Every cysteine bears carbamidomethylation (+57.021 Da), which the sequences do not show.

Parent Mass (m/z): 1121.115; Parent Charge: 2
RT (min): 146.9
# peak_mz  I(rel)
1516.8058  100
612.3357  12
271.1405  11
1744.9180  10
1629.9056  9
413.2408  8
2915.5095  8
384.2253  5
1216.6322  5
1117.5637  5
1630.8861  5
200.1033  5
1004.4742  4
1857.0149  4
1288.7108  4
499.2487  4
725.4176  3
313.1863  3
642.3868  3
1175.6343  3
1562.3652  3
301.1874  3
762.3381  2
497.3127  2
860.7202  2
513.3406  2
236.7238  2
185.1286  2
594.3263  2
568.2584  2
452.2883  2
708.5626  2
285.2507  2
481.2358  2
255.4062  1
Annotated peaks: 301.1874 [y3 +GPK]; 513.3406 [y5 +LV]; 642.3868 [y6 +E]; 1175.6343 [y10]; 1288.7108 [y11 +L]; 1516.8058 [y13 +PM]; 1629.9056 [y14 +I]; 1744.9180 [y15 +D]; 200.1033 [b2 +AQ]; 271.1405 [b3 +A]; 384.2253 [b4 +L]; 497.3127 [b5 +L]; 612.3357 [b6 +D]; 725.4176 [b7 +I]; 594.3263 [b6-H2O]; 185.1286 [internal AL]; 313.1863 [internal QAL]; 413.2408 [internal ALLD]
Candidate sequences:
1) AQALLDIPMLEQYIELVGPK: secure
Formula: C103H169N23O30S
Matched intensity: 78%
Bonds covered: 11 of 19
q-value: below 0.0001
Measured neutral mass: 2240.215 Da
Residues whose order the peaks leave open: A1-Q2, P8-M9, E11-I14, L16-V17, G18-K20

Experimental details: This sample is of Salmonella enterica subsp. enterica serovar Typhimurium str. 14028S origin. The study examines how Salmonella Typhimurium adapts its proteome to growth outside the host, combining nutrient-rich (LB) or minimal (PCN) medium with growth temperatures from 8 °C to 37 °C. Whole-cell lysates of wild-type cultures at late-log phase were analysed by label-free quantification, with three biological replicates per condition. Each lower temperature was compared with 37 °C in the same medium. Experimental condition: strain: 14028s (NCTC 12023); genotype: wild type; material: whole cell lysate; treatment: growth temperature 20 °C; medium: LB medium. Proteins were cut into peptides with trypsin. The spectra were recorded on Q Exactive.